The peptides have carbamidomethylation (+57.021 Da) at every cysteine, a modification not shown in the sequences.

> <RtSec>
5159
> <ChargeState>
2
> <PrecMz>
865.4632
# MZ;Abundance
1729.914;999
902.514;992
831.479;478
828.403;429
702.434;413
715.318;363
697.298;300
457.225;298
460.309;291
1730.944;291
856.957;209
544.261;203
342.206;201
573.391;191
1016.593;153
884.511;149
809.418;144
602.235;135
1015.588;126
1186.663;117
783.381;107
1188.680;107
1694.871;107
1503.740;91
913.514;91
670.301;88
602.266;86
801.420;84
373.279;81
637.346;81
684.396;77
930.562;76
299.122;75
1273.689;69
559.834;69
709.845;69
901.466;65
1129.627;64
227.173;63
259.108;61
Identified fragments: y3 +ILK 373.279, y4 +S 460.309, y5 +L 573.391, y6 +E 702.434, y7 +E 831.479, y8 +A 902.514, y9 +I 1015.588, y10 +N 1129.627, y11 +G 1186.663, y12 +S 1273.689, y12^2 637.346, y14 +DD 1503.740, b2 +LL 227.173, b4 +DD 457.225, b5 +S 544.261, b7 +GN 715.318, b8 +I 828.403, y8-18 884.511, precursor 1729.914, y9 13C 1016.593
Peptide: LLDDSGNIAEELSILK (99%)
Calculated mass: 1728.9145 Da
Precursor mass error: -1.6 ppm
Matched intensity: 70%
Backbone bonds with an ion: 11 of 15
Neutral mass: 1728.912 Da
Stretches of unproven order: I14-K16

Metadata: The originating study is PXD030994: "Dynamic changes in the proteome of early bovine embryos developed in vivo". Species of origin: Bos taurus. Embryo pools lysed, reduced, alkylated and Trypsin/LysC digested with PreOmics iST kit; one embryo-equivalent (~300 ng) on Aurora C18 nanoLC column, 120 min gradient, timsTOF Pro DDA-PASEF; spectral counting quantification. Conditions of this sample: strain: Holstein (donor dams); material: pooled embryos; setting: developed in vivo; time: 8-12 cell stage. Digestion: trypsin. Acquired on timsTOF Pro.